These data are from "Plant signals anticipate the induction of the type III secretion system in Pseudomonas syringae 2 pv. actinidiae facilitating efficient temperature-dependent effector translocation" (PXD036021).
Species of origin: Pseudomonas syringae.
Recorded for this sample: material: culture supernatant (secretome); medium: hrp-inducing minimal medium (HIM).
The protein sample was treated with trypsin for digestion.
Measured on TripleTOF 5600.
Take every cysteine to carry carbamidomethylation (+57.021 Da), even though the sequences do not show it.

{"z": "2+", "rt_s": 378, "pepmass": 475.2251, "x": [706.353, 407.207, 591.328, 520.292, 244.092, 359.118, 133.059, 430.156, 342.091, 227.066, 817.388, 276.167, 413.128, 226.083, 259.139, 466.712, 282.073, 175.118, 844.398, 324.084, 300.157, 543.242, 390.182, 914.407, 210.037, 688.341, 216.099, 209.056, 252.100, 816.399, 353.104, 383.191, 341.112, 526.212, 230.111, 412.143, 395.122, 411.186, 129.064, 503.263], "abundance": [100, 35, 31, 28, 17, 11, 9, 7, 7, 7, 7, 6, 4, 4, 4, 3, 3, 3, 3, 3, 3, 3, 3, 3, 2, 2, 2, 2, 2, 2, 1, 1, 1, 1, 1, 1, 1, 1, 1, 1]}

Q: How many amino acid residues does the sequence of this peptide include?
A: It contains 8 residues.

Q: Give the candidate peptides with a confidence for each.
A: DQDAIMTR (confidence 99%)

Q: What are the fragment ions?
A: 175.118 (y1); 216.099 (a2); 226.083 (b2-H2O); 227.066 (b2-NH3); 244.092 (b2); 259.139 (y2-NH3); 276.167 (y2); 300.157 (internal DAI); 341.112 (b3-H2O); 342.091 (b3-NH3); 359.118 (b3); 390.182 (y3-NH3); 407.207 (y3); 412.143 (b4-H2O); 413.128 (b4-NH3); 430.156 (b4); 466.712 (prec-NH3^2); 503.263 (y4-NH3); 520.292 (y4); 526.212 (b5-NH3); 543.242 (b5); 591.328 (y5); 688.341 (y6-H2O); 706.353 (y6); 816.399 (y7-H2O); 817.388 (y7-NH3)